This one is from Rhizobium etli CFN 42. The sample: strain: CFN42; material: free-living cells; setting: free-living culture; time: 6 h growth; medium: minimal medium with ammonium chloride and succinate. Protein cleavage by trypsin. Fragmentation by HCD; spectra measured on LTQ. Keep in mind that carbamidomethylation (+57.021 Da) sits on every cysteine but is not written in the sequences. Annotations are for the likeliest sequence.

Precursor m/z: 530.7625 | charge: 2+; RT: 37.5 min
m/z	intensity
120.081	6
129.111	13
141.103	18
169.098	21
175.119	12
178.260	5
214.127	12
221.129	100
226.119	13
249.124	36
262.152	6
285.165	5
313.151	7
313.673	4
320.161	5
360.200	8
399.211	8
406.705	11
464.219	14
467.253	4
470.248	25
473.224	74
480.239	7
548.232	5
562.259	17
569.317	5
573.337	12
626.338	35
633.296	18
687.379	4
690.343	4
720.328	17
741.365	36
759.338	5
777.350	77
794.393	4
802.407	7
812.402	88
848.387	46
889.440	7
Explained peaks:
175.119 → y1
262.152 → y2
399.211 → y3
470.248 → y4
569.317 → y5
285.165 → y5²⁺
626.338 → y6
313.673 → y6²⁺
741.365 → y7
812.402 → y8
406.705 → y8²⁺
480.239 → y9²⁺
249.124 → b2
320.161 → b3
794.393 → y8-H2O
221.129 → a2
120.081 → imm. F
Candidates: {"TFADGVAHSR": "high"}
Mods: none; Precursor error: +0.7 ppm; Bond coverage: 9 of 9; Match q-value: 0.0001; Organism: Rhizobium etli; Order taken from the database: none